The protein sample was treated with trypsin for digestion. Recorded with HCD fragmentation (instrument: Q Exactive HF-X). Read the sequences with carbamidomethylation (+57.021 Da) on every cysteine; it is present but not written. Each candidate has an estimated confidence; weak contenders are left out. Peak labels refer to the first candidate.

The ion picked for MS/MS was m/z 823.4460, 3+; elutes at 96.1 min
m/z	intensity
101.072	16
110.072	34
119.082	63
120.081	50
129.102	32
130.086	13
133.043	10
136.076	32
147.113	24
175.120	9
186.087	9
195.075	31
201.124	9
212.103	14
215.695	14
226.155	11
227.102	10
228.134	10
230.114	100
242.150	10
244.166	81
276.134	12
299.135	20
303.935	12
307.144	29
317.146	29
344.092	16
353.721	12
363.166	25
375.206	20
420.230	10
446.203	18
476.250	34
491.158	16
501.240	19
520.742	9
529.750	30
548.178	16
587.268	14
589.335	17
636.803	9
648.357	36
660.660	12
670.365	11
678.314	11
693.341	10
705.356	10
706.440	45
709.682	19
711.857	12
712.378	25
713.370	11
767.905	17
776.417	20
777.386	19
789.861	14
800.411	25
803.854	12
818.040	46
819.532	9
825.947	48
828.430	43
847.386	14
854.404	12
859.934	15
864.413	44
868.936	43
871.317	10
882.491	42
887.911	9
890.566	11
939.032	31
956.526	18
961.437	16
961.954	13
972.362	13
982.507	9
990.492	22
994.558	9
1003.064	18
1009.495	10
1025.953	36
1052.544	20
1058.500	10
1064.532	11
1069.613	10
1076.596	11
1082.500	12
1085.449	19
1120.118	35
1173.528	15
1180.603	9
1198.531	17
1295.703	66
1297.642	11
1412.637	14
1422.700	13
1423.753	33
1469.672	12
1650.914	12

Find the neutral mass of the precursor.
From (m/z − 1.00728) × 3 we get 2467.316 Da.

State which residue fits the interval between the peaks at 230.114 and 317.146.
The residue mass of serine (S) is 87.032, which matches the gap of 87.032.

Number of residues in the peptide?
It has 22 residues.

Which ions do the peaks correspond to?
147.113 y1, 244.166 y2, 375.206 y3, 828.430 y7, 956.526 y8, 1069.613 y9, 1295.703 y11, 648.357 y11^2, 1423.753 y13, 712.378 y13^2, 776.417 y14^2, 825.947 y15^2, 882.491 y16^2, 939.032 y17^2, 1003.064 y18^2, 1076.596 y19^2, 1120.118 y20^2, 230.114 b2, 317.146 b3, 705.356 b6, 129.102 y1-H2O, 130.086 y1-NH3, 226.155 y2-H2O, 713.370 y6-H2O, 767.905 y14-NH3^2, 994.558 y18-NH3^2, 212.103 b2-H2O, 299.135 b3-H2O, 446.203 b4-H2O, 982.507 b18-NH3^2, 186.087 int(QG), 227.102 int(PE), 228.134 int(VQ), 242.150 int(QL), 276.134 int(FQ), 363.166 int(QSF), 476.250 int(SFQL), 101.072 immonium Q, 120.081 immonium F

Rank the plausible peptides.
TQSFQLIVQGAPELKPNEIMPK
Match probability: 99%
Alternatives: none

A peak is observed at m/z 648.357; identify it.
m/z 648.357 represents y11^2, namely the last 11 residues (PELKPNEIMPK), charge 2+.

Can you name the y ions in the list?
y1, y2, y3, y7, y8, y9, y11, y13, y14, y15, y16, y17, y18, y19 and y20.

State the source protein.
Basal cell adhesion molecule (Bcam, Q9R069), residues 431 to 452.